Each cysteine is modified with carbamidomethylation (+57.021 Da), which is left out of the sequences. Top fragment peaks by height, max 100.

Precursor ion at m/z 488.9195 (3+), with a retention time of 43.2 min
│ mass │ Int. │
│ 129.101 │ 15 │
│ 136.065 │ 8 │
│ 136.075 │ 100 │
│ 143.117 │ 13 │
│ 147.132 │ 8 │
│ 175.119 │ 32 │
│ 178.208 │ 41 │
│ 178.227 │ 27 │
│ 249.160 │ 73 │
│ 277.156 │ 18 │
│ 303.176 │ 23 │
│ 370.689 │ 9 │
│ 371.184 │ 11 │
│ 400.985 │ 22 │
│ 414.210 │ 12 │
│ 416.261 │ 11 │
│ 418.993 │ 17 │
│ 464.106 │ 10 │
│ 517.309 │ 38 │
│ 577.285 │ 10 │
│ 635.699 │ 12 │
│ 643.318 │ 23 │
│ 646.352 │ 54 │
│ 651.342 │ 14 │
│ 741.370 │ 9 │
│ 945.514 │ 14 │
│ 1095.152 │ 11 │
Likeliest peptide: YLENGK[GG]ETLQR
Match probability: 0.99
Elemental formula: C62H101N19O22
Calculated mass: 1463.7369 Da
Explained intensity: 61%
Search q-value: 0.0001
Order not fixed by the main ion series: E3-N4, G5-K6
Explained peaks: y(1) +R (175.119), y(2) +Q (303.176), y(3) +L (416.261), y(4) +T (517.309), y(5) +E (646.352), y(7) +GK[GG] (945.514), y(10)++ +LEN (651.342), b(2) +YL (277.156), a(2) (249.160), int(NGK[GG]) (414.210), Y immonium (136.075)

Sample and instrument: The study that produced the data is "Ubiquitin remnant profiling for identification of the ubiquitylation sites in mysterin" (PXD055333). Taxonomy: Homo sapiens. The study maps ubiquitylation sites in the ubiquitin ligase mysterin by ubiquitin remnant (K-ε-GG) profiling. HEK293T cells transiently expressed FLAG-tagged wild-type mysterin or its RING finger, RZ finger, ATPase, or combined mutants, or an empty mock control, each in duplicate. Experimental condition: strain: HEK293T; material: cells; genotype: mysterin RING finger and ATPase mutant (H4014N/K2426A/K2775A) overexpression; extract: K-ε-GG ubiquitin remnant peptide enrichment. Protein digestion was performed with trypsin. Fragmentation by HCD; spectra measured on Orbitrap Fusion Lumos.